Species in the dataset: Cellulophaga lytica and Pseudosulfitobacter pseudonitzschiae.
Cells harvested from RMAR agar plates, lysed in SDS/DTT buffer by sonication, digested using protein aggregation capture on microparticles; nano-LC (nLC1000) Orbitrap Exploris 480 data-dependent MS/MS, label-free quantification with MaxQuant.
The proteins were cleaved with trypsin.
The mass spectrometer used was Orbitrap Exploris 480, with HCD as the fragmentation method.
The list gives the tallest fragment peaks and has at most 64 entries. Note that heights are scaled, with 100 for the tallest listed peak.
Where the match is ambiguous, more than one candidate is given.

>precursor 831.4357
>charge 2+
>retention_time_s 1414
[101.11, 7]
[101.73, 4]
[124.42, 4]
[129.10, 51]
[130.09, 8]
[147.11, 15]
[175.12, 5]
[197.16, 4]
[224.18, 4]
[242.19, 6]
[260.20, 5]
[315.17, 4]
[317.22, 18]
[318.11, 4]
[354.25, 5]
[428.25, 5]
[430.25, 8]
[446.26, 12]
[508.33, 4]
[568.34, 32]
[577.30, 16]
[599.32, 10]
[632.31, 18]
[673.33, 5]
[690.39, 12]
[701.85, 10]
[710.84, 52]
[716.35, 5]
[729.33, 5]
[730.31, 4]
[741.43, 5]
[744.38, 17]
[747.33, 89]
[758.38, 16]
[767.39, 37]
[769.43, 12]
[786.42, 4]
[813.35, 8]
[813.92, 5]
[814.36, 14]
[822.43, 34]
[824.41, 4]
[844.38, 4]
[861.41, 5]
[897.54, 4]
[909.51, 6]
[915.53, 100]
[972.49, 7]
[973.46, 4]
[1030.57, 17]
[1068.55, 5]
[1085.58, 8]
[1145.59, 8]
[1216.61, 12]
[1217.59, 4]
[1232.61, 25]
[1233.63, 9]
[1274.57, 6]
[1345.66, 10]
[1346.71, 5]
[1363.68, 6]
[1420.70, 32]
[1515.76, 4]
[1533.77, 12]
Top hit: KLGMSDDPKLMEGIK - confident
Chemical formula: C71H124N18O23S2 | Theoretical neutral mass: 1660.8528 Da | Precursor error: +2.4 ppm | Share of listed intensity explained: 79% | Protein match: DUF2853 domain-containing protein (Celly_2687, F0RAE1) | Location: 66-80 | Measured neutral mass: 1660.857 Da | Residues the ladder does not order: none
Ion assignments:
* 147.11 = y1
* 260.20 = y2
* 317.22 = y3
* 446.26 = y4
* 577.30 = y5
* 690.39 = y6
* 915.53 = y8
* 1030.57 = y9
* 1145.59 = y10
* 1232.61 = y11
* 1363.68 = y12
* 1420.70 = y13
* 710.84 = y13++
* 1533.77 = y14
* 767.39 = y14++
* 242.19 = b2
* 430.25 = b4
* 632.31 = b6
* 747.33 = b7
* 844.38 = b8
* 972.49 = b9
* 1085.58 = b10
* 1216.61 = b11
* 1345.66 = b12
* 673.33 = b12++
* 701.85 = b13++
* 1515.76 = b14
* 758.38 = b14++
* 129.10 = y1-H2O
* 130.09 = y1-NH3
* 428.25 = y4-H2O
* 897.54 = y8-H2O
* 224.18 = b2-H2O
* 729.33 = b7-H2O
* 730.31 = b7-NH3
* 1068.55 = b10-NH3
* 101.11 = a1
* 822.43 = precursor-H2O++
* 318.11 = int. MEG